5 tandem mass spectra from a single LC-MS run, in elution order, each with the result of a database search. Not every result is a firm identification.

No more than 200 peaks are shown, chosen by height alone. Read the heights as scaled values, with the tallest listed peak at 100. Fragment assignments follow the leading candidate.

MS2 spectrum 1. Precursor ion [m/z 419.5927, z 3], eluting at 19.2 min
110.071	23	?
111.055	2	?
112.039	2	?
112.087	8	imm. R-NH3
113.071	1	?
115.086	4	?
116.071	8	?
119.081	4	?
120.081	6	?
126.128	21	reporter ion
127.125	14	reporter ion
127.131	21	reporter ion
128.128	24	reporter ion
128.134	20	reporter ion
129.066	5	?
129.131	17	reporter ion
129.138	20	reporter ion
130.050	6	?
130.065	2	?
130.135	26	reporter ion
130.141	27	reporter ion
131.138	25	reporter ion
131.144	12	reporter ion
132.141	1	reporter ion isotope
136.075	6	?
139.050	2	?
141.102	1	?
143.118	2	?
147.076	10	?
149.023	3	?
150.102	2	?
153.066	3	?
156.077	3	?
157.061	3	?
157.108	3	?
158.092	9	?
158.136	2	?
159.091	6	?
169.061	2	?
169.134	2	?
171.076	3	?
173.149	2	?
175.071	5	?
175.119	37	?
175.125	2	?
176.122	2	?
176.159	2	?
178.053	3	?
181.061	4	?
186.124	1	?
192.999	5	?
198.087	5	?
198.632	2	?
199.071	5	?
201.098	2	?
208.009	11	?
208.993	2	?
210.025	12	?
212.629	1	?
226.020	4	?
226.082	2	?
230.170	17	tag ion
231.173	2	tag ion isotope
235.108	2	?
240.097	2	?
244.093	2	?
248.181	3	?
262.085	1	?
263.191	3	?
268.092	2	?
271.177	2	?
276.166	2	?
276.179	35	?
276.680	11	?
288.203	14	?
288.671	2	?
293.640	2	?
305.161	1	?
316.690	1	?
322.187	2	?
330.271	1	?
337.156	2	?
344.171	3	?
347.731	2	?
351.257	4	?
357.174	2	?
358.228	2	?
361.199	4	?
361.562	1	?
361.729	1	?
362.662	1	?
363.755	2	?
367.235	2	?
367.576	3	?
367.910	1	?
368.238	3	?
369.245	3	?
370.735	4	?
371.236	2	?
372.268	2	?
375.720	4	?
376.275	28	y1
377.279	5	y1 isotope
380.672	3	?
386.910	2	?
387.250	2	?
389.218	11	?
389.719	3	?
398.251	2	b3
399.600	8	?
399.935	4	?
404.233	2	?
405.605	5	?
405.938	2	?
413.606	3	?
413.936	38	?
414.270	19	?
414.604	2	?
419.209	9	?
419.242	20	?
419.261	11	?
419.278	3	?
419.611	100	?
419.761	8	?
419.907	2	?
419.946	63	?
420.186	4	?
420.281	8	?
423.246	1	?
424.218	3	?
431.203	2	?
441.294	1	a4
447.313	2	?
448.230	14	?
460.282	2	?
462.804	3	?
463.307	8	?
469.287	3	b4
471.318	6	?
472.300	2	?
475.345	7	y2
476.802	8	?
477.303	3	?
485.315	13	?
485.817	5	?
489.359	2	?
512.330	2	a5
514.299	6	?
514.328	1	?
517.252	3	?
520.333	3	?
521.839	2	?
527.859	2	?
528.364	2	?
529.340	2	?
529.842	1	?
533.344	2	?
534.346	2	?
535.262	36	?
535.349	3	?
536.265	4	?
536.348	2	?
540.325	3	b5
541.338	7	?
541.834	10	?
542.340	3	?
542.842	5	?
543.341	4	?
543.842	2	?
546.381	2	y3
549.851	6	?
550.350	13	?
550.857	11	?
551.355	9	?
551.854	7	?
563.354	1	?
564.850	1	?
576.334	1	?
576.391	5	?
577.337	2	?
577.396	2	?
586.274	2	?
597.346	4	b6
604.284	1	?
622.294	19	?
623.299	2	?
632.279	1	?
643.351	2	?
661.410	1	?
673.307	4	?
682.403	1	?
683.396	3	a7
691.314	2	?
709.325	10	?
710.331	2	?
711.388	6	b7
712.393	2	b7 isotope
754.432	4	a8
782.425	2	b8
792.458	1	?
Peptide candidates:
1) RLQAAGNAVK[TMT6plex] [0.90]
Elemental formula: C51[13C]4H98N17[15N]O15
Calculated monoisotopic mass: 1255.7564 Da
Mass error: -0.1 ppm

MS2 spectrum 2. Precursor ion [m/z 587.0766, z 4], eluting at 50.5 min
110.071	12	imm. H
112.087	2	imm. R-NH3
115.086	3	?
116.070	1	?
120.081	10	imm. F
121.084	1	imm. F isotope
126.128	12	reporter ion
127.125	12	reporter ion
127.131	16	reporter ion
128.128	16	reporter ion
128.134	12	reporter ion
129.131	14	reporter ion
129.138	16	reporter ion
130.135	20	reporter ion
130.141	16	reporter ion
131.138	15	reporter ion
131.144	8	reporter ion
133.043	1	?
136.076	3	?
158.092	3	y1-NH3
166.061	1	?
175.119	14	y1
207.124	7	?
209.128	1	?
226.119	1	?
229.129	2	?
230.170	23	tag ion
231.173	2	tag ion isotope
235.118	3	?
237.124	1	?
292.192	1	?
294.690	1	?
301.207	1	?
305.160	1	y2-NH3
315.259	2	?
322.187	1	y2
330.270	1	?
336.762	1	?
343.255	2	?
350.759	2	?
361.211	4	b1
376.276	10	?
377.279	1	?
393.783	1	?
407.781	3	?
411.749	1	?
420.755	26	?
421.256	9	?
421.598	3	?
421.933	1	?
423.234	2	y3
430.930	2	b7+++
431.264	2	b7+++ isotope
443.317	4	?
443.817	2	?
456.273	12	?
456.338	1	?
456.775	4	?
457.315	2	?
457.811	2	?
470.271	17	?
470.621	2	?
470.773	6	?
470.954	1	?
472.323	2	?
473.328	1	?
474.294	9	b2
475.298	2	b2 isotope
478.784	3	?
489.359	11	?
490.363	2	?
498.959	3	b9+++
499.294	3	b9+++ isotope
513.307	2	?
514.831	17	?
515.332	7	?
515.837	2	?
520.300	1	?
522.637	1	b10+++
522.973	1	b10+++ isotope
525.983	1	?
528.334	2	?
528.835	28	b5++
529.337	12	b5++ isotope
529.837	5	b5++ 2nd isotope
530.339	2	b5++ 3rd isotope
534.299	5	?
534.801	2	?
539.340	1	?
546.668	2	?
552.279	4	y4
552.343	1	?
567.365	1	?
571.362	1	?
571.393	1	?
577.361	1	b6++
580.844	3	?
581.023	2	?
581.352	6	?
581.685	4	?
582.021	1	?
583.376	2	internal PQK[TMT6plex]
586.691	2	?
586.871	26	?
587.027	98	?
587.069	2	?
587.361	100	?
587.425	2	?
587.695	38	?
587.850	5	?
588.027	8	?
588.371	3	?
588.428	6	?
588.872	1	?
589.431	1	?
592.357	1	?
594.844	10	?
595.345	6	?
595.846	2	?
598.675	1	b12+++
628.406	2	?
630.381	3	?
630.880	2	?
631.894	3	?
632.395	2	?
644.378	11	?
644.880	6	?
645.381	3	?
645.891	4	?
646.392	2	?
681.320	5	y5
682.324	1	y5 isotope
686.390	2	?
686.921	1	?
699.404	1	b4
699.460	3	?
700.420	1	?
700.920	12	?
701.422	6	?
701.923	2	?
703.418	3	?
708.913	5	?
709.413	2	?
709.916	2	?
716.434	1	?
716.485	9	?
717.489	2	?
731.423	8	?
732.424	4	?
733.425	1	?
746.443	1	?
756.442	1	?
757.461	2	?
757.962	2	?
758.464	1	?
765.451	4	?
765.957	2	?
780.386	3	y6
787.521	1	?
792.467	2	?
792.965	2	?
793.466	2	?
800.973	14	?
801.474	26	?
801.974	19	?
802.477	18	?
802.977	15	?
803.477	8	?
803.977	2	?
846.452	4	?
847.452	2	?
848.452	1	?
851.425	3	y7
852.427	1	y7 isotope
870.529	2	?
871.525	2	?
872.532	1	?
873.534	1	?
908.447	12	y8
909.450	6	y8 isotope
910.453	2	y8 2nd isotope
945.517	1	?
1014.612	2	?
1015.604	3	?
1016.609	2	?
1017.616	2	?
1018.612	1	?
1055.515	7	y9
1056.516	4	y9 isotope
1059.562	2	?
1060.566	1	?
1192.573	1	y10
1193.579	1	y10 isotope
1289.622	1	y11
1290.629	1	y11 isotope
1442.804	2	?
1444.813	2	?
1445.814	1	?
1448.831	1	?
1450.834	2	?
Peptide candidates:
1) [TMT6plex]-MLPQK[TMT6plex]PHFGAVEETFR [0.99]
Elemental formula: C102[13C]8H171N25[15N]2O27S
Calculated monoisotopic mass: 2344.2768 Da
Mass error: +0.2 ppm
From protein: Hydroxysteroid dehydrogenase-like protein 2 (Hsdl2, Q2TPA8)
Location: 372-387
Termini: one end was not made by the enzyme

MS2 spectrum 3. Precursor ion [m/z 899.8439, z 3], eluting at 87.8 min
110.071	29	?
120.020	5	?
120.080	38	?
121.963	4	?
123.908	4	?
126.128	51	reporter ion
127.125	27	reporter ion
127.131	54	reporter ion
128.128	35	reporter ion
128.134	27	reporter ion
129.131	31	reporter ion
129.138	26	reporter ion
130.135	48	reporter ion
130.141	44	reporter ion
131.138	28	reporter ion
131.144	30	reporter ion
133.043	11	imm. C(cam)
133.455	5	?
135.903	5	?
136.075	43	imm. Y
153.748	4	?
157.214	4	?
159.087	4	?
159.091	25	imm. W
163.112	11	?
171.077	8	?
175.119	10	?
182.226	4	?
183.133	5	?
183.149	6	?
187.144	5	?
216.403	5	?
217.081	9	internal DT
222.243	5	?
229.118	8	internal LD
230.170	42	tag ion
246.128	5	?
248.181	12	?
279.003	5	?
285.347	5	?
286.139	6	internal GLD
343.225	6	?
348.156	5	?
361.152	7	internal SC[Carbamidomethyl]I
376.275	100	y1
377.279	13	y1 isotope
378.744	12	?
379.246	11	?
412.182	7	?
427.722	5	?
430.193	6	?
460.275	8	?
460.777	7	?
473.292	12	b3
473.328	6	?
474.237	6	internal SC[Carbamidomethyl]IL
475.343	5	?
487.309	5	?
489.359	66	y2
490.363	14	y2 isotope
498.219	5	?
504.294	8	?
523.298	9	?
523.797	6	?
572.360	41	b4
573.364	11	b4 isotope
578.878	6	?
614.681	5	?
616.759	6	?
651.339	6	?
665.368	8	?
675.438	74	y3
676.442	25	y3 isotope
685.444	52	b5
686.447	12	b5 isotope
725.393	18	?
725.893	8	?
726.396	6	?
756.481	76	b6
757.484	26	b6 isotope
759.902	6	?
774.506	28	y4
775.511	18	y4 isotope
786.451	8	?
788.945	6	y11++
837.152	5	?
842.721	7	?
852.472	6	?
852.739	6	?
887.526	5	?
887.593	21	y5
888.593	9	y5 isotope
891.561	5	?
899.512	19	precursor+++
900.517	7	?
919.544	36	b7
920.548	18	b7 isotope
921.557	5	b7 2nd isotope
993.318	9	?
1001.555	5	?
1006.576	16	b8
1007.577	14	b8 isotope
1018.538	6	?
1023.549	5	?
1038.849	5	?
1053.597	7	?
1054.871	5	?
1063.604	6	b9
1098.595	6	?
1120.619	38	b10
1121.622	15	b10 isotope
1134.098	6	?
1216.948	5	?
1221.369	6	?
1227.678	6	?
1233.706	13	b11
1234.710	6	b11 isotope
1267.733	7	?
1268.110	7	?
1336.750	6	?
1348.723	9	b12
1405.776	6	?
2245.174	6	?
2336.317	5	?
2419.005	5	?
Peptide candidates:
1) [TMT6plex]-GSVVLAYSGGLDTSC[Carbamidomethyl]ILVWLK[TMT6plex] with an M+1 precursor [0.99]
Elemental formula: C118[13C]8H204N26[15N]2O34S
Calculated monoisotopic mass: 2695.5025 Da
From protein: Argininosuccinate synthase (Ass1, P16460)
Location: 5-25

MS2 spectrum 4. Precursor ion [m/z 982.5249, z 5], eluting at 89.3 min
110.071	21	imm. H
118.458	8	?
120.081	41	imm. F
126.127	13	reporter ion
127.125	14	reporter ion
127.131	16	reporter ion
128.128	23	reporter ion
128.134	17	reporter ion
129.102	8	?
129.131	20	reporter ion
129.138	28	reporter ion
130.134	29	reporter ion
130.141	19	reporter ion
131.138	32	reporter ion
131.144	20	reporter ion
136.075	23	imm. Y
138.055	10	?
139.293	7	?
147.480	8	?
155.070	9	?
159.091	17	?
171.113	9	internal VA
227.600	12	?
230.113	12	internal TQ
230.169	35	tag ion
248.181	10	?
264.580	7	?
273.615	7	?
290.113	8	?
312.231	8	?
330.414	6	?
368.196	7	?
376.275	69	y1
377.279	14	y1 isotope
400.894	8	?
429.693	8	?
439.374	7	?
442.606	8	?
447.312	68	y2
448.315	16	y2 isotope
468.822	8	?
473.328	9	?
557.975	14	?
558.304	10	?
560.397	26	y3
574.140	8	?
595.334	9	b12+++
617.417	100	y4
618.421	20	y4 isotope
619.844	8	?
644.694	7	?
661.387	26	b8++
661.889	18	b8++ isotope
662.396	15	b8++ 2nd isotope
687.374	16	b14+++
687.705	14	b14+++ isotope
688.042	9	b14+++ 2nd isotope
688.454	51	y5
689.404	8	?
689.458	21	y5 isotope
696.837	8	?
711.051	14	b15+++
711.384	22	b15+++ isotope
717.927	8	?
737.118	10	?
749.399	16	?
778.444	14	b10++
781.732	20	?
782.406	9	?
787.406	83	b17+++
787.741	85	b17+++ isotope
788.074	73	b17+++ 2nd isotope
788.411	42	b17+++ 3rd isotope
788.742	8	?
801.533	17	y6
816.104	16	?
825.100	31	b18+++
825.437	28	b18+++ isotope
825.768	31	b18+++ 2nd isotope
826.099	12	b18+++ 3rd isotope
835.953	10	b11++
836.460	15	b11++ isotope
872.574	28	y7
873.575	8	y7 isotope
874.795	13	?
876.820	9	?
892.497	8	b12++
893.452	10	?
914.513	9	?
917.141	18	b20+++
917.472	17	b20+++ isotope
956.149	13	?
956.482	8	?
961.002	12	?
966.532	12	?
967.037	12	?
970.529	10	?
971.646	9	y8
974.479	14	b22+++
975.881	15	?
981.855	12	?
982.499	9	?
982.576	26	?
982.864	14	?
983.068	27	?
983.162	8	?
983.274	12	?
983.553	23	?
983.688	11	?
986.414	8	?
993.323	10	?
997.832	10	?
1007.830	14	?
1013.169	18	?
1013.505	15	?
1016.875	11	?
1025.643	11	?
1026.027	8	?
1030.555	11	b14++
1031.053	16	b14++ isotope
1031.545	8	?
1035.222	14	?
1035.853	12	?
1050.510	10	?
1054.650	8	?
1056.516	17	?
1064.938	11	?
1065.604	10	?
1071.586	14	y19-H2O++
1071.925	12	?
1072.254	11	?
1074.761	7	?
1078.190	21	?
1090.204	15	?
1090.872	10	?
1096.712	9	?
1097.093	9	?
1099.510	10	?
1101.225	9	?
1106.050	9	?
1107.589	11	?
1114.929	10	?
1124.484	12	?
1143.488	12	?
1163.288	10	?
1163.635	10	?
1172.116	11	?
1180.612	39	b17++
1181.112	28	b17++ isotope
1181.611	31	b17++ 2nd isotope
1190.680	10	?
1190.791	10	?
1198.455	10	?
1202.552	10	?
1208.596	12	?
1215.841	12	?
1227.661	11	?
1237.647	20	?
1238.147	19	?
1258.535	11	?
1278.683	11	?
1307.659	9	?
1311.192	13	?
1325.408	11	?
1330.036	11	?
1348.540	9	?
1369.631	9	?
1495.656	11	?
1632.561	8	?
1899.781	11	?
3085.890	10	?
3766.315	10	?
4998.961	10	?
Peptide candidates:
1) [TMT6plex]-AIQAYGMK[TMT6plex]PHDIFEANDLFEN[Deamidated]GNMTQVQTTLVALAGLAK[TMT6plex] [0.50]
2) [TMT6plex]-AIQAYGMK[TMT6plex]PHDIFEANDLFENGN[Deamidated]MTQVQTTLVALAGLAK[TMT6plex] [0.10]
3) [TMT6plex]-AIQAYGMK[TMT6plex]PHDIFEAN[Deamidated]DLFENGNMTQVQTTLVALAGLAK[TMT6plex] [0.10]
4) [TMT6plex]-AIQAYGMK[TMT6plex]PHDIFEANDLFENGNMTQVQTTLVALAGLAK[TMT6plex] with an M+1 precursor [0.05]
5) other [0.25]

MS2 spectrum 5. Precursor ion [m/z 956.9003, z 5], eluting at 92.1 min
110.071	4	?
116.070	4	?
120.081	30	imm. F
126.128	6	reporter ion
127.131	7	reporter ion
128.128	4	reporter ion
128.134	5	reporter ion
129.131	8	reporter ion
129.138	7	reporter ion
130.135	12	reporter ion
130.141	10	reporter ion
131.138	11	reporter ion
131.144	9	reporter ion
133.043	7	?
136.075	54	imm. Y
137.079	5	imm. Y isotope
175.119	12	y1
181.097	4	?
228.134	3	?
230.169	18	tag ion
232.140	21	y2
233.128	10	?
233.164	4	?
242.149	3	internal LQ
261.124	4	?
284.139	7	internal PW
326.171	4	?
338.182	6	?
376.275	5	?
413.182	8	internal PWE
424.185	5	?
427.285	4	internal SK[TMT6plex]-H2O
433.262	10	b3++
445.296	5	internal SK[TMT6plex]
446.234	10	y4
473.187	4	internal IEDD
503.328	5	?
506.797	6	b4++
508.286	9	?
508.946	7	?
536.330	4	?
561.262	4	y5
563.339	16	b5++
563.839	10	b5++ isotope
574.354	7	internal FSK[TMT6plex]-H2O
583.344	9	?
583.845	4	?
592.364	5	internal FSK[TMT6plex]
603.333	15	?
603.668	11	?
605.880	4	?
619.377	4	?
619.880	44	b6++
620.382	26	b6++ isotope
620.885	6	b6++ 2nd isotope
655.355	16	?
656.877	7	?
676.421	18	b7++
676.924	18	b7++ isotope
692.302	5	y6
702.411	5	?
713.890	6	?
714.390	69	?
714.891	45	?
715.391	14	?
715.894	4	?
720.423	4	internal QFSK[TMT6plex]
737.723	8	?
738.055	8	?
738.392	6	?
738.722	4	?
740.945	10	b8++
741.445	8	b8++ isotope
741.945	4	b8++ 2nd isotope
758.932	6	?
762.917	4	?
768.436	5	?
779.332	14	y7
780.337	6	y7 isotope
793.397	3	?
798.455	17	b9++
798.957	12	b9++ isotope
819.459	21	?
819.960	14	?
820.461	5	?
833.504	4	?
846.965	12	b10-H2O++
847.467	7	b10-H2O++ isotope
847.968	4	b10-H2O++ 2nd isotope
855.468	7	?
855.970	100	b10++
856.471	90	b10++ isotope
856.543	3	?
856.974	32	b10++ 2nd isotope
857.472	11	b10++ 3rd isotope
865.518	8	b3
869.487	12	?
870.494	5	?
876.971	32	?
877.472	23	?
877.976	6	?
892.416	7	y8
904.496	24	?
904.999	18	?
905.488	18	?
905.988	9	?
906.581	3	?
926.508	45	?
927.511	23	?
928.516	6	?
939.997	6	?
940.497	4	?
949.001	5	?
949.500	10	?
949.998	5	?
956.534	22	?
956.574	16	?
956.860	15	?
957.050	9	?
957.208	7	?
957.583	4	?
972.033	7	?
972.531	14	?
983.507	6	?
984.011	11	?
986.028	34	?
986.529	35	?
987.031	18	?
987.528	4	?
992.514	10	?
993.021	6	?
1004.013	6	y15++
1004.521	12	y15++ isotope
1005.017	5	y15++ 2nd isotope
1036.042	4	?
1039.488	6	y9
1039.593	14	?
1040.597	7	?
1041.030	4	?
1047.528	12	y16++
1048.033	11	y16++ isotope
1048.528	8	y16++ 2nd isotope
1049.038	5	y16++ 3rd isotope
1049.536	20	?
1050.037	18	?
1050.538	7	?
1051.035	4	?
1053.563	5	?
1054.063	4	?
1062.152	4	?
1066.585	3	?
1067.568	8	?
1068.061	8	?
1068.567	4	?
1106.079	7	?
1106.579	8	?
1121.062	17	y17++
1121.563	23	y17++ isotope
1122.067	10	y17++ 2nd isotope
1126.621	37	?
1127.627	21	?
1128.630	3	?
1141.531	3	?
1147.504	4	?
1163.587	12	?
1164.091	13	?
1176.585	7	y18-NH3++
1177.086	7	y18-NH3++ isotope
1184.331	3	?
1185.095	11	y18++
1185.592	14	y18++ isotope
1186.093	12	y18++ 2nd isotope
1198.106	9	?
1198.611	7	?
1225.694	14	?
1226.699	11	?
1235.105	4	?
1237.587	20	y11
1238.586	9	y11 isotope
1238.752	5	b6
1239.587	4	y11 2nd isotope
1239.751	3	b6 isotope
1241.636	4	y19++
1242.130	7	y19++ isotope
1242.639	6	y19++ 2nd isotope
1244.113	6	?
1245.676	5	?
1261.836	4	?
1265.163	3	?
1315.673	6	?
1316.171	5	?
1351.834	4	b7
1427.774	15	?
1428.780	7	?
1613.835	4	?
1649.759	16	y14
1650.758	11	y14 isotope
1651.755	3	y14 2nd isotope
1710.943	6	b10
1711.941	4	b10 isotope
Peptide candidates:
1) [TMT6plex]-K[TMT6plex]YDFLIIEDDP[Oxidation]YYFLQFSK[TMT6plex]PWEPTFLSMDVDGR with an M+2 precursor [0.90]
Elemental formula: C218[13C]12H332N43[15N]3O62S
Calculated monoisotopic mass: 4777.4275 Da
From protein: Kynurenine/alpha-aminoadipate aminotransferase, mitochondrial (Aadat, Q9WVM8)
Location: 222-254

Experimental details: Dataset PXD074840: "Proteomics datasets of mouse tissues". Species sampled: Mus musculus. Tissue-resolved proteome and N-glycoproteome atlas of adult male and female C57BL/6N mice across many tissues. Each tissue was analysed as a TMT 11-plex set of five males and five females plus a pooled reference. Conditions of this sample: strain: C57BL/6N; sex: male and female mixed in TMT set. Peptides were produced with trypsin as the protease. Spectra from Orbitrap Exploris 240, fragmentation method HCD.